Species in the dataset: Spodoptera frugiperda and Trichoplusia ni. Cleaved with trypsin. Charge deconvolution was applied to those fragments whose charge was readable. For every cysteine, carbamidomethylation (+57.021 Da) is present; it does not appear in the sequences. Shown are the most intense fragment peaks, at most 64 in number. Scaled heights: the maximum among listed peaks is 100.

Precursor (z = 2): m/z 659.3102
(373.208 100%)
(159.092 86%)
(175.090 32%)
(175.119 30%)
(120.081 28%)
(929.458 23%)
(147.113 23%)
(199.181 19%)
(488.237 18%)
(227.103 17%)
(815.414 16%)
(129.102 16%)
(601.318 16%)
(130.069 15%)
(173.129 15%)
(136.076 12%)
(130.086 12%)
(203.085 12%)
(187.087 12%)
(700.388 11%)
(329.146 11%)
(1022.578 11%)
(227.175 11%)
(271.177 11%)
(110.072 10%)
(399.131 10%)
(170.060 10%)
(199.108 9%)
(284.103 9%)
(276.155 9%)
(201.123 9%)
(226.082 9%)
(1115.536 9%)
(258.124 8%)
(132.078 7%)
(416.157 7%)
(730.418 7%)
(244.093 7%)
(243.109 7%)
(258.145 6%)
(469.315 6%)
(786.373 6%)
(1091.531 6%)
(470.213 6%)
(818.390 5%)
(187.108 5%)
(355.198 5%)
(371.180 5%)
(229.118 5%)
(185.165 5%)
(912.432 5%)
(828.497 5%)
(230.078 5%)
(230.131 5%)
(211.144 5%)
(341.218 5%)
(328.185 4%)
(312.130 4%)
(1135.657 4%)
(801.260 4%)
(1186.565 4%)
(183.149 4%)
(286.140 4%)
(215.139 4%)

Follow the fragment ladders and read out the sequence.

For the precursor at m/z 659.3102 in charge state 2+, the neutral mass is 1316.606 Da.

The y series goes from the C-terminus, and its starting value is water plus a proton (19.018):
y1 147.113: +128.095 = K
y2 276.155: +129.042 = E
y3 373.208: +97.053 = P
y4 488.237: +115.029 = D
y5 601.318: +113.081 = L/I
y6 700.388: +99.070 = V
y7 815.414: +115.026 = D
y8 929.458: +114.044 = N
y9 1115.536: +186.078 = W
y10 1186.565: +71.029 = A
Last y -> MH+ (whole peptide): 131.05 = M

The match is MAWNDVLDPEK (calculated mass 1316.607 Da). These steps cannot tell L from I.

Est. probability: 0.99
Assigned peaks: 373.208 = y3, 159.092 = imm. W, 175.090 = a2, 929.458 = y8, 147.113 = y1, 488.237 = y4, 227.103 = int PE, 815.414 = y7, 129.102 = y1-H2O, 601.318 = y5, 130.086 = y1-NH3, 203.085 = b2, 700.388 = y6, 329.146 = int NDV, 199.108 = int PE-CO, 276.155 = y2, 201.123 = int LD-CO, 1115.536 = y9, 258.124 = int AW, 416.157 = int WND, 258.145 = y2-H2O, 355.198 = y3-H2O, 229.118 = int LD, 912.432 = y8-NH3, 230.078 = int ND, 230.131 = int AW-CO, 328.185 = int DVL, 1186.565 = y10